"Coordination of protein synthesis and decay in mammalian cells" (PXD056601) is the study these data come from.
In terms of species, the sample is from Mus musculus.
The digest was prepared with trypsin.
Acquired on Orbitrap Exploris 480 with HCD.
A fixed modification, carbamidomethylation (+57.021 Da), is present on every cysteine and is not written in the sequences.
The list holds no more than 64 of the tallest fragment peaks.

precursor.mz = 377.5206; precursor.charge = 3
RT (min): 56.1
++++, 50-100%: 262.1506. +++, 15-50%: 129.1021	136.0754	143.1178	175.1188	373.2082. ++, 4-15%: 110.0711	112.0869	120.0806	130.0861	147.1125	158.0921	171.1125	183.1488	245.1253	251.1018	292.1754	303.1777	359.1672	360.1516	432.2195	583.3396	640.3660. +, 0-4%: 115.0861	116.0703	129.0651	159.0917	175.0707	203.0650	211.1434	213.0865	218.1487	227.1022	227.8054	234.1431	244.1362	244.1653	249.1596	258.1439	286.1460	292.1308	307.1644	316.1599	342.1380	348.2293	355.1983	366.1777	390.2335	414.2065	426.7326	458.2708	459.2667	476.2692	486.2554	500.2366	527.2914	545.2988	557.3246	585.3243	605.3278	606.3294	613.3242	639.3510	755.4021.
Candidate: DYPDIHTAAK
ID confidence: 0.99
Molecular formula: C50H75N13O17 | Calculated monoisotopic mass: 1129.5404 Da | Mass error: -0.4 ppm | Intensity explained: 27% | Bond coverage: 6 of 9 | From protein: Kinetochore-associated protein 1 (Kntc1, Q8C3Y4) | Measured neutral mass: 1129.540 Da | Order not shown by the fragments: D1-Y2, D4-I5, T7-A8
Ion assignments: 110.0711: imm(H), 129.1021: y1-H2O, 130.0861: y1-NH3, 136.0754: imm(Y), 147.1125: y1, 218.1487: y2, 251.1018: a2, 366.1777: DIH internal, 373.2082: y4-NH3, 390.2335: y4, 426.7326: y8(2+), 527.2914: y5, 755.4021: y7
Probable second peptide in the scan: LKEDVLEQR (3+), giving 175.1188: y1, 303.1777: y2, 432.2195: y3, 486.2554: b4, 545.2988: y4, 585.3243: b5